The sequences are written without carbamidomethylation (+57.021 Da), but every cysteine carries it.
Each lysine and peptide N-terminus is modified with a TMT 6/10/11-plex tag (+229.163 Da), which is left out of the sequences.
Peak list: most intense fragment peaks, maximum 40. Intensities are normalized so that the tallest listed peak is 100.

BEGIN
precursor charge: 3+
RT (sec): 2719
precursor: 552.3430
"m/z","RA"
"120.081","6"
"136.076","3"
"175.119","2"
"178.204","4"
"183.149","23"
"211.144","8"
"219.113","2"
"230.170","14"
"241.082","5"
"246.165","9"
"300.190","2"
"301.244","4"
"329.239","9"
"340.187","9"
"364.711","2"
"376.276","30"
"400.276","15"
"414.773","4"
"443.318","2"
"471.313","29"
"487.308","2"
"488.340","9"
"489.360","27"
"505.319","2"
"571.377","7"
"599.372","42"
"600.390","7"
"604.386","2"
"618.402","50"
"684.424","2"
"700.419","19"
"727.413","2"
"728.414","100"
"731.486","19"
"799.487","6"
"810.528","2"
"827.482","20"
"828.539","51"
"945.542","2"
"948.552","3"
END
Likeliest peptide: VAAQEVPIEIK
Estimated confidence: confident, 99%
Chemical formula: C70[13C]8H133N15[15N]2O21
Monoisotopic mass: 1654.0071 Da
Precursor mass error: +0.0 ppm
Intensity explained: 89%
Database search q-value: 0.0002
Protein's organism: Mus musculus
Measured neutral mass: 1654.007 Da
Order not fixed by the main ion series: none
Peak identities:
  728.414 b5
  828.539 y5
  618.402 y3
  599.372 b4
  376.276 y1
  471.313 b3
  489.360 y2
  183.149 internal PI-28
  827.482 b6
  700.419 a5
  731.486 y4
  400.276 b2
  230.170 intact tag
  340.187 internal PIE
  329.239 b1
  211.144 internal PI
  571.377 a4
  600.390 y3-18
  799.487 a6
  301.244 a1
  414.773 y5^2+
  443.318 a3
  810.528 y5-18

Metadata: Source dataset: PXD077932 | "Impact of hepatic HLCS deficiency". This one is from Mus musculus. Sample conditions: run type: fraction series; material: liver; genotype: Hlcs floxed; time: 24 h fasted; tmt mix: eGFP-injected control and iCre-injected Hlcs liver knockout; fraction: 2. Digestion of the proteins employed trypsin. MS instrument: Orbitrap Fusion Lumos | fragmentation: HCD.